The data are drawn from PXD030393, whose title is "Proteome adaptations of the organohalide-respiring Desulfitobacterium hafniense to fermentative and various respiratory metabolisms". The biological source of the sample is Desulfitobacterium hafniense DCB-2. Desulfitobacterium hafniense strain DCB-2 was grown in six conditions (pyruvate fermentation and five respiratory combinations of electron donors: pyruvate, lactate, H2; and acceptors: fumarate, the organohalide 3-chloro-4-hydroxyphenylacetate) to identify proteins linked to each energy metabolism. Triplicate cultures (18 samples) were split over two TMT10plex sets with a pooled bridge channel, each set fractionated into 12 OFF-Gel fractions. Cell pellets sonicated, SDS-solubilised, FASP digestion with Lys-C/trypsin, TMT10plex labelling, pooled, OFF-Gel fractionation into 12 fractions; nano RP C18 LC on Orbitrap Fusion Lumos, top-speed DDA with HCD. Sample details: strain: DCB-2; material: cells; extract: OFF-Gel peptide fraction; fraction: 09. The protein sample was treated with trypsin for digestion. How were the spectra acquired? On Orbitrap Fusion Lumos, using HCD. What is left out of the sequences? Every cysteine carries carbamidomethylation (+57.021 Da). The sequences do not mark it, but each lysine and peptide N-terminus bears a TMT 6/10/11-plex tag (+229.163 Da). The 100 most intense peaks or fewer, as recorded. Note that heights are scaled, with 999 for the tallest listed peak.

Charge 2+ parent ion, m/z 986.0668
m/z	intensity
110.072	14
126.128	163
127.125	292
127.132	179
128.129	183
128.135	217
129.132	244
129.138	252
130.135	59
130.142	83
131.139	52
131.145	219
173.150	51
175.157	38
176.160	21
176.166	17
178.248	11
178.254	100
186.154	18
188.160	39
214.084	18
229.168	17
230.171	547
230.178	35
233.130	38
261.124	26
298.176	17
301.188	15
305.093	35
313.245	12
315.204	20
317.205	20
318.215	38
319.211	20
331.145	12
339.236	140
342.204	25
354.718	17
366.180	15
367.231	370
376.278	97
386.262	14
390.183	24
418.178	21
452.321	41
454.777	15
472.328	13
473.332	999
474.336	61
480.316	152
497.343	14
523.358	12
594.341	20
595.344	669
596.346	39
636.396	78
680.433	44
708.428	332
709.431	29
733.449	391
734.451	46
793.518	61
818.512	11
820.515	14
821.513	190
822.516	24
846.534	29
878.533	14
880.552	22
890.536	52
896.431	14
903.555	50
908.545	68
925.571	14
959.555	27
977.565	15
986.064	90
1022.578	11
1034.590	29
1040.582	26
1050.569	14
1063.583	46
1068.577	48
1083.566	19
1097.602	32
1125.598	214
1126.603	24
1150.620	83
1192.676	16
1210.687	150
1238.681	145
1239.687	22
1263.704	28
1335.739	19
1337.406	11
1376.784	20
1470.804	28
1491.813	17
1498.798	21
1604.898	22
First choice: HIDLISCGLPYPK [0.99]
Modified residues: only the fixed ones
Chemical formula: C85[13C]8H149N19[15N]2O23S
Calculated mass: 1970.1065 Da
Precursor error: +6.4 ppm
Cleavages seen: 12 of 12
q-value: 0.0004
Species: Desulfitobacterium hafniense
Stretches of unproven order: none
Fragment ions: 376.278 = y1 +K, 473.332 = y2 +P, 636.396 = y3 +Y, 733.449 = y4 +P, 846.534 = y5 +L, 903.555 = y6 +G, 1063.583 = y7 +C, 1150.620 = y8 +S, 1263.704 = y9 +I, 1376.784 = y10 +L, 1491.813 = y11 +D, 1604.898 = y12 +I, 367.231 = b1 +H, 480.316 = b2 +I, 595.344 = b3 +D, 708.428 = b4 +L, 821.513 = b5 +I, 908.545 = b6 +S, 454.777 = b6^2, 1068.577 = b7 +C, 1125.598 = b8 +G, 1238.681 = b9 +L, 1335.739 = b10 +P, 1498.798 = b11 +Y, 890.536 = b6-18, 1050.569 = b7-18, 339.236 = a1, 452.321 = a2, 680.433 = a4, 793.518 = a5, 880.552 = a6, 1040.582 = a7, 1097.602 = a8, 1210.687 = a9, 1470.804 = a11, 986.064 = p^2, 233.130 = PY-28 internal, 261.124 = PY internal, 305.093 = SCG internal, 331.145 = CGL internal, 342.204 = IDL internal, 418.178 = ISCG internal, 110.072 = immonium H, 230.171 = intact tag, 126.128 = reporter, 127.125 = reporter, 127.132 = reporter, 128.129 = reporter, 128.135 = reporter, 129.132 = reporter, 129.138 = reporter, 130.135 = reporter, 130.142 = reporter, 131.139 = reporter, 131.145 = reporter, 474.336 = y2 iso1, 596.346 = b3 iso1, 709.431 = b4 iso1, 734.451 = y4 iso1, 822.516 = b5 iso1, 1126.603 = b8 iso1, 1239.687 = b9 iso1